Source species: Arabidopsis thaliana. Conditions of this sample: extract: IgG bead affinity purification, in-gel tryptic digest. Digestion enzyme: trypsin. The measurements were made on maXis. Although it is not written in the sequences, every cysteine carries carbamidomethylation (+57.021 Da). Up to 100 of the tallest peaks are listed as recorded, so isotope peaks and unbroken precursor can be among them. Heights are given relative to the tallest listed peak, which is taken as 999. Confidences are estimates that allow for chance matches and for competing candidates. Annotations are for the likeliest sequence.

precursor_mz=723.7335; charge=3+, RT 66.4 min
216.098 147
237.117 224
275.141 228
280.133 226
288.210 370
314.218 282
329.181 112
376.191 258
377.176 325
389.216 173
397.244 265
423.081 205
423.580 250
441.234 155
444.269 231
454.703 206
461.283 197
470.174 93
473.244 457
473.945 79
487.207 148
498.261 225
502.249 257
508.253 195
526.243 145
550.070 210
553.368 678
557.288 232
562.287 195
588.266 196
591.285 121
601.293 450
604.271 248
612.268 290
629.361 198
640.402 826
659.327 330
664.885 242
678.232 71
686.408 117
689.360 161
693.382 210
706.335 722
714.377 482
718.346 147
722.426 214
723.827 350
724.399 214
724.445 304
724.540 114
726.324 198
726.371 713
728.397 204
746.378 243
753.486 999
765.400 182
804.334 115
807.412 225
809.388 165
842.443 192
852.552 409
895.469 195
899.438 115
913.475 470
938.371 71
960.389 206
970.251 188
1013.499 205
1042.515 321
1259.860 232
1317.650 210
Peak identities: {"553.368": "y5", "640.402": "y6 +S", "753.486": "y7 +I", "852.552": "y8 +V", "601.293": "b6", "714.377": "b7 +I", "842.443": "b8 +Q", "913.475": "b9 +A", "1042.515": "b10 +E", "1317.650": "b12 +FQ", "895.469": "b9-H2O", "329.181": "int. SLQ", "397.244": "int. VISP"}
What it could be:
1. SGSLQQIQAEFQVISPLVPK (prob. 99%)
Monoisotopic mass: 2168.1841 Da; Error: -2.5 ppm; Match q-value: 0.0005; Measured neutral mass: 2168.179 Da; Stretches of unproven order: S1-Q6, F11-Q12, P16-K20